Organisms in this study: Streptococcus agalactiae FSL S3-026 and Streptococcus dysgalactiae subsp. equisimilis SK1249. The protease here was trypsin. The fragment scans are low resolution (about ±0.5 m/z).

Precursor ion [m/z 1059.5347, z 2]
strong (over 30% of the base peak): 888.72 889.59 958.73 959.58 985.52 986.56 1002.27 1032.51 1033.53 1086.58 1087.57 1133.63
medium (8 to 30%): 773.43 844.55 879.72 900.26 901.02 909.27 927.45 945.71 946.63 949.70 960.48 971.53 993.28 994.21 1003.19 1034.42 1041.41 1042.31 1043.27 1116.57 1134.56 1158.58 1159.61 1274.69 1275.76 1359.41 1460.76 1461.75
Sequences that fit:
1) VSLNTISEGMTPEAATTIVSP: 0.90
PTMs: none
Formula: C90H152N22O34S
Theoretical neutral mass: 2117.0562 Da
Mass error: -0.6 ppm
Bonds covered: 3 of 20
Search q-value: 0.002
Neutral mass: 2117.055 Da
Cleavage: one end was not made by the enzyme
Fragment assignments: b8 (844.55) | y10 (985.52) | y10 iso1 (986.56) | b10 (1032.51) | b10 iso1 (1033.53) | y11 (1086.58) | y11 iso1 (1087.57) | b11-NH3 (1116.57) | b11 (1133.63) | b11 iso1 (1134.56) | y13 (1274.69) | y13 iso1 (1275.76)